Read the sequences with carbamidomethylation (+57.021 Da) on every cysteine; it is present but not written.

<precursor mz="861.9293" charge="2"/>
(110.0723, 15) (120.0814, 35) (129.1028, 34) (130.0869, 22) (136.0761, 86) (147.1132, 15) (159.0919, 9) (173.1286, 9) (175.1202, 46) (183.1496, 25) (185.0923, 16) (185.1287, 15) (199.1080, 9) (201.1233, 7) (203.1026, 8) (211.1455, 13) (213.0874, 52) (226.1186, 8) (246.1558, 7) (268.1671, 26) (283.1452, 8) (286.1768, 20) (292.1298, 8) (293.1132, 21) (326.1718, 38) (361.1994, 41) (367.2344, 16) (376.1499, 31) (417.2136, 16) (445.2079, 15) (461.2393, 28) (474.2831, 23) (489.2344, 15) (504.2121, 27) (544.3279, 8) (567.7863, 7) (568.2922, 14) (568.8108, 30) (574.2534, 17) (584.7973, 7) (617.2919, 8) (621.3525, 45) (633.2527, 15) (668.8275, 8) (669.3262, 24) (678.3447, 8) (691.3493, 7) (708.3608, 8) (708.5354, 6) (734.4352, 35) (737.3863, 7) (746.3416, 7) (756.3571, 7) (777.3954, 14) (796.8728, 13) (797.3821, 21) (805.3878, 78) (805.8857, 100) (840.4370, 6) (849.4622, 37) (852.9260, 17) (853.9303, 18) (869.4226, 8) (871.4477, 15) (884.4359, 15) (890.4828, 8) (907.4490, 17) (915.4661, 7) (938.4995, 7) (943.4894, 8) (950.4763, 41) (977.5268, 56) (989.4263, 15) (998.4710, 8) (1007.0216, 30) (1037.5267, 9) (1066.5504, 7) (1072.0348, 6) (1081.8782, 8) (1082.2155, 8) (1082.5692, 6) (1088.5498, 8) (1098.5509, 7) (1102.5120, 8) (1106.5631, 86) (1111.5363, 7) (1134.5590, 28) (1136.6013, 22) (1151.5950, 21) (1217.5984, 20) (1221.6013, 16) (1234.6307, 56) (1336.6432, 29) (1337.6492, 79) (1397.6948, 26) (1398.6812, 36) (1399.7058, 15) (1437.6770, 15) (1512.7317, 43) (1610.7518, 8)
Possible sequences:
- IPDYQEQDIFLWR (confidence 60%)
- LPDYQEQDIFLWR (confidence 35%)
Precursor neutral mass: 1721.844 Da
Labelled peaks, assuming the first: 120.0814 is F immonium | 136.0761 is Y immonium | 159.0919 is W immonium | 175.1202 is y1 | 183.1496 is a2 | 185.0923 is int PD-CO | 211.1455 is b2 | 213.0874 is int PD | 292.1298 is int YQ | 326.1718 is b3 | 361.1994 is y2 | 376.1499 is int PDY | 461.2393 is a4 | 474.2831 is y3 | 489.2344 is b4 | 504.2121 is int PDYQ | 617.2919 is b5 | 621.3525 is y4 | 633.2527 is int PDYQE | 734.4352 is y5 | 746.3416 is b6 | 796.8728 is y12-NH3(2+) | 805.3878 is y12(2+) | 805.8857 is y12(2+) iso1 | 849.4622 is y6 | 852.9260 is precursor-H2O(2+) | 977.5268 is y7 | 989.4263 is b8 | 1088.5498 is y8-H2O | 1102.5120 is b9 | 1106.5631 is y8 | 1217.5984 is y9-NH3 | 1234.6307 is y9 | 1397.6948 is y10 | 1512.7317 is y11

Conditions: Organism of origin: Homo sapiens. The fragments were produced by HCD.